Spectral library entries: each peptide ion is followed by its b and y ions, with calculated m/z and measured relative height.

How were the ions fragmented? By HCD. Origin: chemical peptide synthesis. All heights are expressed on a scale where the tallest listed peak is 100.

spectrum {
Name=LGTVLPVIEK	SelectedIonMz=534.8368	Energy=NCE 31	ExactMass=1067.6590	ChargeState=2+
Peak,mz,Intensity,ion
1,147.113,21,y1
2,171.113,21,b2
3,272.160,16,b3
4,276.155,12,y2
5,293.184,3,y5++
6,349.726,5,y6++
7,371.229,9,b4
8,389.239,21,y3
9,484.313,1,b5
10,488.308,4,y4
11,581.366,1,b6
12,585.361,100,y5
13,680.434,3,b7
14,698.445,70,y6
15,793.518,1,b8
16,797.513,22,y7
17,898.561,10,y8
18,922.561,1,b9
19,955.582,20,y9
}

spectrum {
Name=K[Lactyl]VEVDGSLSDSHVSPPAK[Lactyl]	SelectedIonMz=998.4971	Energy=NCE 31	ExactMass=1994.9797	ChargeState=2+
Peak,mz,Intensity,ion
1,110.071,1,Imm-H
2,290.171,1,y2
3,300.192,49,b2
4,387.224,100,y3
5,429.234,1,b3
6,484.277,1,y4
7,595.283,1,b11++
8,670.377,1,y6
9,700.351,1,b6
10,756.862,1,b14++
11,787.383,2,b7
12,805.389,32,b15++
13,807.436,1,y7
14,848.905,18,y16++
15,889.434,1,b17++
16,1296.643,12,y12
17,1326.617,1,b12
18,1512.718,6,b14
19,1609.770,34,b15
20,1696.802,27,y16
21,1795.871,1,y17
}

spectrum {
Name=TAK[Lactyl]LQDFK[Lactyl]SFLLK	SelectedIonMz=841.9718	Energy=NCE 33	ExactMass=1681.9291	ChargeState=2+
Peak,mz,Intensity,ion
1,147.113,13,y1
2,173.092,8,b2
3,260.197,16,y2
4,373.208,100,b3
5,373.281,13,y3
6,477.787,1,y7++
7,486.292,8,b4
8,520.349,15,y4
9,538.785,1,b8++
10,582.301,2,b9++
11,599.329,1,y9++
12,607.381,29,y5
13,614.351,1,b5
14,655.871,1,y10++
15,729.378,2,b6
16,755.929,2,y11++
17,807.497,17,y6
18,876.446,2,b7
19,954.566,24,y7
20,1069.593,46,y8
21,1076.562,1,b8
22,1163.594,1,b9
23,1197.651,61,y9
24,1310.735,59,y10
25,1510.852,8,y11
}

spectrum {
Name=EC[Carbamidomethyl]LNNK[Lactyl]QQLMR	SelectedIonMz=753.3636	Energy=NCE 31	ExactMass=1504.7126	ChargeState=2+
Peak,mz,Intensity,ion
1,175.119,100,y1
2,306.159,86,y2
3,419.243,55,y3
4,438.242,1,y6++
5,495.263,3,y7++
6,547.302,57,y4
7,552.285,5,y8++
8,600.788,1,b9++
9,608.827,2,y9++
10,631.250,1,b5
11,675.361,91,y5
12,688.842,3,y10++
13,875.477,58,y6
14,989.520,63,y7
15,1087.484,1,b8
16,1103.563,92,y8
17,1216.647,46,y9
}

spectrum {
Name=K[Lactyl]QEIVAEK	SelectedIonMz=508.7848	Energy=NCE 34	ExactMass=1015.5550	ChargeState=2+
Peak,mz,Intensity,ion
1,147.113,66,y1
2,276.155,31,y2
3,329.182,58,b2
4,347.193,68,y3
5,446.261,42,y4
6,458.225,44,b3
7,559.345,31,y5
8,571.309,21,b4
9,670.377,23,b5
10,688.388,100,y6
11,816.446,50,y7
}

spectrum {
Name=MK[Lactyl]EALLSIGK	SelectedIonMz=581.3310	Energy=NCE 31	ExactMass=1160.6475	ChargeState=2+
Peak,mz,Intensity,ion
1,147.113,16,y1
2,204.134,57,y2
3,317.218,22,y3
4,323.167,1,b5++
5,332.164,52,b2
6,404.250,50,y4
7,461.206,20,b3
8,515.811,24,y9++
9,517.334,14,y5
10,532.244,11,b4
11,630.419,22,y6
12,645.328,4,b5
13,701.456,43,y7
14,758.412,3,b6
15,830.498,100,y8
16,845.444,1,b7
17,1030.614,22,y9
}

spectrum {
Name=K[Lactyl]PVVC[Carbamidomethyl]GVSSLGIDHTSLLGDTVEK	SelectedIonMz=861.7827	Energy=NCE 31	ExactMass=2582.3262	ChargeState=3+
Peak,mz,Intensity,ion
1,147.113,49,y1
2,199.126,1,b3++
3,276.155,34,y2
4,298.176,100,b2
5,375.224,13,y3
6,397.245,90,b3
7,476.271,21,y4
8,496.313,26,b4
9,531.787,4,y10++
10,591.298,11,y5
11,600.317,28,y11++
12,648.320,19,y6
13,692.861,5,b13++
14,799.425,7,y15++
15,842.941,4,y16++
16,874.488,11,y8
17,961.520,12,y9
18,964.502,20,y19++
19,997.025,6,b19++
20,1156.603,12,b11
21,1199.627,3,y11
22,1219.118,1,b23++
23,1314.654,23,y12
24,1427.738,3,y13
25,1484.759,4,y14
26,1597.843,3,y15
}

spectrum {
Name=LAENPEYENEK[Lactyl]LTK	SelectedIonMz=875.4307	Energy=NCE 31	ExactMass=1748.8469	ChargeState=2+
Peak,mz,Intensity,ion
1,147.113,24,y1
2,185.128,83,b2
3,248.160,34,y2
4,314.171,31,b3
5,361.245,17,y3
6,428.214,22,b4
7,467.248,1,y7++
8,525.267,8,b5
9,561.361,31,y4
10,613.301,5,y9++
11,661.827,61,y10++
12,690.403,9,y5
13,695.312,1,b11++
14,718.849,3,y11++
15,804.446,21,y6
16,817.373,3,b7
17,818.889,2,y13++
18,933.489,23,y7
19,946.415,2,b8
20,1096.552,49,y8
21,1225.595,19,y9
22,1322.647,100,y10
23,1436.690,11,y11
24,1565.733,4,y12
}

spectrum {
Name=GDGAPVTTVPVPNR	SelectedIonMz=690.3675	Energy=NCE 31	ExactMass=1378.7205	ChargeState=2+
Peak,mz,Intensity,ion
1,173.056,11,b2
2,175.119,46,y1
3,230.077,49,b3
4,289.162,3,y2
5,301.114,33,b4
6,386.215,28,y3
7,442.253,3,y8++
8,485.283,1,y4
9,540.314,12,y10++
10,582.336,100,y5
11,598.283,1,b7
12,681.404,17,y6
13,699.331,2,b8
14,782.452,27,y7
15,798.399,1,b9
16,883.500,42,y8
17,982.568,11,y9
18,1079.621,65,y10
19,1207.679,2,y12
}

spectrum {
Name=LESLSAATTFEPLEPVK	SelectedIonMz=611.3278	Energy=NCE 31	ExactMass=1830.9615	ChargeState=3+
Peak,mz,Intensity,ion
1,147.113,21,y1
2,243.134,42,b2
3,246.181,3,y2
4,330.166,8,b3
5,341.710,27,y6++
6,343.234,64,y3
7,472.277,12,y4
8,530.282,4,b5
9,530.290,4,y9++
10,580.814,2,y10++
11,585.361,6,y5
12,601.319,5,b6
13,672.356,5,b7
14,682.413,100,y6
15,695.367,1,y13++
16,773.404,2,b8
17,795.425,3,y15++
18,811.456,22,y7
19,874.452,4,b9
20,958.524,20,y8
21,1021.520,1,b10
22,1059.572,8,y9
23,1150.563,2,b11
24,1160.620,4,y10
25,1231.657,1,y11
26,1389.726,1,y13
}

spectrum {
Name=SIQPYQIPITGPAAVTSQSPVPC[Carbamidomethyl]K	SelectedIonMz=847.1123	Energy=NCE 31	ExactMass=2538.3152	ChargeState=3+
Peak,mz,Intensity,ion
1,147.113,26,y1
2,201.123,58,b2
3,252.136,9,y4++
4,307.143,10,y2
5,329.182,5,b3
6,404.196,100,y3
7,426.235,4,b4
8,503.265,8,y4
9,589.298,4,b5
10,600.317,30,y5
11,671.345,4,y13++
12,687.349,14,y6
13,717.357,19,b6
14,750.380,6,y15++
15,815.408,3,y7
16,830.441,27,b7
17,902.440,21,y8
18,927.493,1,b8
19,1003.488,23,y9
20,1040.578,3,b9
21,1102.556,3,y10
22,1173.593,5,y11
23,1198.647,1,b11
24,1244.630,3,y12
25,1341.683,2,y13
26,1398.705,4,y14
27,1437.774,15,b14
28,1499.752,3,y15
29,1612.836,2,y16
30,1709.889,7,y17
}

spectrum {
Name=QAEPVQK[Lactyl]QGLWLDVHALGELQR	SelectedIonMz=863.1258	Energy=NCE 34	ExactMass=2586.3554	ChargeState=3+
Peak,mz,Intensity,ion
1,175.119,39,y1
2,200.103,38,b2
3,329.146,47,b3
4,416.262,14,y3
5,426.198,5,b4
6,462.257,26,y8++
7,511.791,12,y9++
8,545.304,11,y4
9,569.304,13,y10++
10,602.326,41,y5
11,625.846,8,y11++
12,715.410,54,y6
13,718.886,16,y12++
14,786.447,100,y7
15,803.939,21,y14++
16,867.968,14,y15++
17,923.506,91,y8
18,968.026,18,y16++
19,1022.574,47,y9
20,1130.116,12,y19++
21,1137.601,63,y10
22,1250.685,43,y11
23,1436.765,35,y12
24,1549.849,6,y13
25,1606.870,27,y14
26,1734.929,6,y15
}

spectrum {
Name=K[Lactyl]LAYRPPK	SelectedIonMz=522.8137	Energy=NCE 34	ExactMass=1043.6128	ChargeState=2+
Peak,mz,Intensity,ion
1,147.113,4,y1
2,244.166,4,y2
3,314.207,10,b2
4,341.218,14,y3
5,352.708,2,b5++
6,366.214,1,y6++
7,385.245,11,b3
8,401.235,2,b6++
9,422.756,1,y7++
10,497.319,7,y4
11,660.383,20,y5
12,704.409,7,b5
13,731.420,100,y6
14,801.462,1,b6
15,844.504,33,y7
}